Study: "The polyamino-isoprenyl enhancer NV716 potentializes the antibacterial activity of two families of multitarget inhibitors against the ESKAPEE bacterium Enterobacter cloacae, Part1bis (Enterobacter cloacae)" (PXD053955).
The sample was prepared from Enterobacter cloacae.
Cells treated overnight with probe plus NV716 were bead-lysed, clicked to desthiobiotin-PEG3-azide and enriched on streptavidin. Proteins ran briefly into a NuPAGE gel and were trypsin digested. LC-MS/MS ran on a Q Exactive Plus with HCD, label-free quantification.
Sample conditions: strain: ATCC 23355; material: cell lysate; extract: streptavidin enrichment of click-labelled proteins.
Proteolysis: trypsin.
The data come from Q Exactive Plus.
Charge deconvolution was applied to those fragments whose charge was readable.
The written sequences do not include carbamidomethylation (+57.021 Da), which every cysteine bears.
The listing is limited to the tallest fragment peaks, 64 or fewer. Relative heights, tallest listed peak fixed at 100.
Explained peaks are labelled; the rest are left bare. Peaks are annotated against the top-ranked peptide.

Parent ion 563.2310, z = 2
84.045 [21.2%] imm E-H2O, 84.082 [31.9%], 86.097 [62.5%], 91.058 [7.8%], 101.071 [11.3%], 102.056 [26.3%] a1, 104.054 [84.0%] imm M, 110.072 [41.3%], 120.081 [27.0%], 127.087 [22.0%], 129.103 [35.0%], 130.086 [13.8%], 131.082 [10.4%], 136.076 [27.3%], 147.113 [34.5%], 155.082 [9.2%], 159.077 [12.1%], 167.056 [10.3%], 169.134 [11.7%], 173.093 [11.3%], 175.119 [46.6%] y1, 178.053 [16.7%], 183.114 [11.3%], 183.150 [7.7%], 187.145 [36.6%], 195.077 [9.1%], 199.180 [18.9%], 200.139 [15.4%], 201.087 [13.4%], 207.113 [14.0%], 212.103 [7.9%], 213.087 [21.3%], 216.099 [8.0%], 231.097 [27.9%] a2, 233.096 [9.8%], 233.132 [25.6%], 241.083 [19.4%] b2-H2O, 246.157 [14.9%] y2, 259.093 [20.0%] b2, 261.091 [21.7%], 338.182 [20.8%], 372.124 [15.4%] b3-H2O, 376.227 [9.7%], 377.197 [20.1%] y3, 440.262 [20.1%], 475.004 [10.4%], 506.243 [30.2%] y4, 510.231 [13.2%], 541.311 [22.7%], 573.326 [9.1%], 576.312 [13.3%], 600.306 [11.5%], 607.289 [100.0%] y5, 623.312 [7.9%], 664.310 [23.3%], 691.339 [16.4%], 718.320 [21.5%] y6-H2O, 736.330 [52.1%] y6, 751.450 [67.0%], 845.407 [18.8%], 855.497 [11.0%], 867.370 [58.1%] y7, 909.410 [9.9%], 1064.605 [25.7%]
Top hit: EEMETEMAR
Est. probability: 0.99
Alternatives: none found
Calculated mass: 1124.4478 Da | Mass error: -0.3 ppm | Bonds covered: 7 of 8 | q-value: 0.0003 | Organism: Enterobacter cloacae | Observed mass: 1124.447 Da | Order not shown by the fragments: none